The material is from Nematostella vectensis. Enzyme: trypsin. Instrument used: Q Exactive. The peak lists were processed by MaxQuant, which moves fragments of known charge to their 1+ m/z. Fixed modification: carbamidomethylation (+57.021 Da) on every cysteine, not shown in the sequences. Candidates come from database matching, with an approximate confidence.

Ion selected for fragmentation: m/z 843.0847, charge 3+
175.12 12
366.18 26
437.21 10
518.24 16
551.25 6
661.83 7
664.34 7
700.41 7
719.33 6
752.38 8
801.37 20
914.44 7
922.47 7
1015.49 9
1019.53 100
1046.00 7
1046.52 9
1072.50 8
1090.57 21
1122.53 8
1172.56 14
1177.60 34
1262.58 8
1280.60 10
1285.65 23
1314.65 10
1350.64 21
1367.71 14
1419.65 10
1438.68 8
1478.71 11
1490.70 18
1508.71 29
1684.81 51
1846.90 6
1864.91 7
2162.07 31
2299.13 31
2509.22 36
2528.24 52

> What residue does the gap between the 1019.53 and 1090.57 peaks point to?
Observed 71.04, residue mass 71.04, matched to alanine (A).

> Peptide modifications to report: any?
None.

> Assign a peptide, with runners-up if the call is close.
DLHANIKEEYHSAPGLAMLFDR
Confidence: almost certain

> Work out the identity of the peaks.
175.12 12 y1
366.18 26 b3
437.21 10 b4
518.24 16 unknown
551.25 6 b5
661.83 7 unknown
664.34 7 b6
700.41 7 unknown
719.33 6 b12^2
752.38 8 y6
801.37 20 unknown
914.44 7 unknown
922.47 7 y8
1015.49 9 unknown
1019.53 100 y9
1046.00 7 b19^2
1046.52 9 unknown
1072.50 8 unknown
1090.57 21 y10
1122.53 8 unknown
1172.56 14 unknown
1177.60 34 y11
1262.58 8 unknown
1280.60 10 unknown
1285.65 23 unknown
1314.65 10 y12
1350.64 21 b11
1367.71 14 unknown
1419.65 10 b12-H2O
1438.68 8 unknown
1478.71 11 unknown
1490.70 18 b13-H2O
1508.71 29 b13
1684.81 51 unknown
1846.90 6 b17
1864.91 7 unknown
2162.07 31 y19
2299.13 31 y20
2509.22 36 unknown
2528.24 52 unknown

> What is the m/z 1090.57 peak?
The peak at m/z 1090.57 is the ion y10, which here means the last 10 residues (APGLAMLFDR), charge 1+.

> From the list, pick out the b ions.
b3, b4, b5, b6, b11, b12, b13, b17 and b19.